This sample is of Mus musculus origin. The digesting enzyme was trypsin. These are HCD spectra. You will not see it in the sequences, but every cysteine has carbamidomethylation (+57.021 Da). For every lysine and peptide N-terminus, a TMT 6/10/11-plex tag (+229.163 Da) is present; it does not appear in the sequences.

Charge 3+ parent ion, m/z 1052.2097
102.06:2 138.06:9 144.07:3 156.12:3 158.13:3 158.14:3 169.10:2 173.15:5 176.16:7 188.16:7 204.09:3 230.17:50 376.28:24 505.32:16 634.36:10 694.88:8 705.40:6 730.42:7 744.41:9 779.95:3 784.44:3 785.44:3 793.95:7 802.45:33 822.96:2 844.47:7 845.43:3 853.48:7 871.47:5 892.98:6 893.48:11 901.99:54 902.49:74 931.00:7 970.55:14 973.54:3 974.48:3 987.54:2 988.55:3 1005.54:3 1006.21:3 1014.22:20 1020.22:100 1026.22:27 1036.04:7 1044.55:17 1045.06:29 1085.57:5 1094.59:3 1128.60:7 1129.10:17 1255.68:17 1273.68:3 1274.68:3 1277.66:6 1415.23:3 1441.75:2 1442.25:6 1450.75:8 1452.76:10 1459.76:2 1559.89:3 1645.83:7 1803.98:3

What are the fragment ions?
immonium E 102.06 | whole tag 230.17 | y1 376.28 | y2 505.32 | y3 634.36 | b9++ 694.88 | y4 705.40 | b10++ 744.41 | y5-H2O 784.44 | b11++ 793.95 | y5 802.45 | b12++ 844.47 | b6 845.43 | y6-H3PO4 871.47 | b13-NH3++ 892.98 | b13-NH3++ isotope 893.48 | y7-H3PO4 970.55 | b7 974.48 | y8-H3PO4 1085.57 | y10-H3PO4 1255.68

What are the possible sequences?
GSGREEEKGVVTNGLDVS(ph)PAEEK
Conf.: confident